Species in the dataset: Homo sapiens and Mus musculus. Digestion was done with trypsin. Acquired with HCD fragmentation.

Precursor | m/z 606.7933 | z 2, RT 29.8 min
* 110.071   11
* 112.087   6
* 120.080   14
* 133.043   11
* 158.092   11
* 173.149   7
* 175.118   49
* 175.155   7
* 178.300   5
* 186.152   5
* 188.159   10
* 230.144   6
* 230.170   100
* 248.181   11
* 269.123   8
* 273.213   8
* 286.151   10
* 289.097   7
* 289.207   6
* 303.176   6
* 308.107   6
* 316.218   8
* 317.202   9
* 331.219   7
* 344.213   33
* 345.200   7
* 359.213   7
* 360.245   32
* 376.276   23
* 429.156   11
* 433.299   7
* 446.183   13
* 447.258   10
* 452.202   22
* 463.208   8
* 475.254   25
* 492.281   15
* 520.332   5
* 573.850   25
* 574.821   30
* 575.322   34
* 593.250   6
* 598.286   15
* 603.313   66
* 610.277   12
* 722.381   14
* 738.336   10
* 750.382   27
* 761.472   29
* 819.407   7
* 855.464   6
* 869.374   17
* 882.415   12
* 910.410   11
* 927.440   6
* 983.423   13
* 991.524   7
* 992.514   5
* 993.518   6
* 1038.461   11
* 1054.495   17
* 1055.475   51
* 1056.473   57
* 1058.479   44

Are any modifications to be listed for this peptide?
Yes, this peptide has a TMT 6/10/11-plex tag on the N-terminus and carbamidomethylation on C5.

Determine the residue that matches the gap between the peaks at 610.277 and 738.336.
Gap 128.059: glutamine (Q), residue mass 128.059.

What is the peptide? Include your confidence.
[TMT6plex]-NMQFC[Carbamidomethyl]QR
Match probability: 0.99
Close rivals: none

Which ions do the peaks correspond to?
Imm-R-NH3 at 112.087, Imm-F at 120.080, Imm-C(cam) at 133.043, y1-NH3 at 158.092, y1 at 175.118, tag ion at 230.170, y2-NH3 at 286.151, y2 at 303.176, a1 at 316.218, b1 at 344.213, y3-NH3 at 446.183, a2 at 447.258, y3 at 463.208, b2 at 475.254, a3 at 575.322, y4-NH3 at 593.250, p-NH3++ at 598.286, b3 at 603.313, y4 at 610.277, a4 at 722.381, y5 at 738.336, b4 at 750.382, y6 at 869.374, a5 at 882.415, b5 at 910.410, b6 at 1038.461